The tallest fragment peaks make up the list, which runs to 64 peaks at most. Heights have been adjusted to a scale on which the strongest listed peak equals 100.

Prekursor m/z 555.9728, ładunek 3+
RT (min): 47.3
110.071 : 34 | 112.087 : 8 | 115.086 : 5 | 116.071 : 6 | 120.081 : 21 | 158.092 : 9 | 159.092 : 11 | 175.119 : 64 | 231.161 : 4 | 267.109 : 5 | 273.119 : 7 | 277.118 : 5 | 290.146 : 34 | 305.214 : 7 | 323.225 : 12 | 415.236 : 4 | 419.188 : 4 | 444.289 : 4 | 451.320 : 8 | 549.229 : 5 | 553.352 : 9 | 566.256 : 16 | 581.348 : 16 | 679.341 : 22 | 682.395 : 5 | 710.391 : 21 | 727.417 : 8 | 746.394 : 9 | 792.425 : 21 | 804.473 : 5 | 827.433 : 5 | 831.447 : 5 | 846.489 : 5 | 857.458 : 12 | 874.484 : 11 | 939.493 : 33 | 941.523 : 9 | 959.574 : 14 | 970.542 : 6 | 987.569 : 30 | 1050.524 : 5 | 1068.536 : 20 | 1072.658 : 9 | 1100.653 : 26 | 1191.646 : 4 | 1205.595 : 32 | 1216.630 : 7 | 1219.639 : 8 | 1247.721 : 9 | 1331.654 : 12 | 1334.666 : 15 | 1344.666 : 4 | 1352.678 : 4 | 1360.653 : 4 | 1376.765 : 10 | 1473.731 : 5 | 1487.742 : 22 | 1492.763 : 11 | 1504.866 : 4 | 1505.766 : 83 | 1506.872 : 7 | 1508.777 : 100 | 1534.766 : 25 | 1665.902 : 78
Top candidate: [TMTpro]-RHEFLIFEDR
Confidence: firm
Modified residues: a TMTpro tag on the N-terminus | Formula: C70[13C]7H117N19[15N]2O20 | Theoretical neutral mass: 1664.8959 Da | Intensity explained: 61% | Backbone bonds with an ion: 9 of 9 | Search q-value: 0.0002 | From protein: Uridine 5'-monophosphate synthase (Umps, A0ABK0M2N2) | Position in protein: 304-313 | Organism: Rattus norvegicus | Precursor neutral mass: 1664.897 Da | Stretches of unproven order: none
Peak identities:
mz,ion
110.071,Imm-H
112.087,Imm-R-NH3
120.081,Imm-F
158.092,y1-NH3+
175.119,y1+
231.161,b1++
267.109,int. HE
273.119,y2-NH3+
277.118,int. EF
290.146,y2+
305.214,whole tag
419.188,y3+
549.229,y4-NH3+
566.256,y4+
581.348,b2-NH3+
679.341,y5+
710.391,b3-NH3+
727.417,b3+
746.394,b9++
792.425,y6+
846.489,a4+
857.458,b4-NH3+
874.484,b4+
939.493,y7+
959.574,a5+
970.542,b5-NH3+
987.569,b5+
1050.524,y8-H2O+
1068.536,y8+
1072.658,a6+
1100.653,b6+
1205.595,y9+
1247.721,b7+
1376.765,b8+
1665.902,precursor+

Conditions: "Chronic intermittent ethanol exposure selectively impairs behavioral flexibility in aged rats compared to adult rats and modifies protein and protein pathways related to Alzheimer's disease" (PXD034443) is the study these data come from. The sample was sourced from Rattus norvegicus. The sample: material: hippocampus; time: aged (70 weeks old at start); tmt mix: ethanol gavage and water gavage rats; fraction: 24. enzyme=trypsin. Which instrument? Q Exactive HF.